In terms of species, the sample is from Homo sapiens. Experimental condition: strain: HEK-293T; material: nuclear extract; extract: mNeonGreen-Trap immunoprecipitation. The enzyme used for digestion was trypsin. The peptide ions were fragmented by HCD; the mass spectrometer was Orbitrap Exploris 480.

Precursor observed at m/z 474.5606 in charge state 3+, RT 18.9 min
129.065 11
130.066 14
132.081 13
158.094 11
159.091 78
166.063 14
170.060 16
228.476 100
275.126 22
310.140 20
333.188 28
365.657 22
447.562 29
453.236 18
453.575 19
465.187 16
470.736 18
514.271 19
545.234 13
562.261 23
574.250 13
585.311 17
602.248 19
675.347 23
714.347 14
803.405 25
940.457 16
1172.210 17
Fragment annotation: y(3) at 333.188 | y(5) at 562.261 | y(6) at 675.347 | y(7) at 803.405 | y(8) at 940.457 | y(8) 2+ at 470.736 | b(5) 2+ at 310.140 | y(1)-NH3 at 158.094 | y(5)-NH3 at 545.234 | b(6)-NH3 2+ at 365.657 | int HH at 275.126 | imm W at 159.091
Candidate sequences:
#1 WASHHQINDASR, probable, 90%
Modifications: none; Precursor error: +0.3 ppm; Explained intensity: 46%; Cleavages seen: 5 of 11; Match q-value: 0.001; Neutral mass: 1420.660 Da; Residues the ladder does not order: W1-H4, N8-D9, A10-R12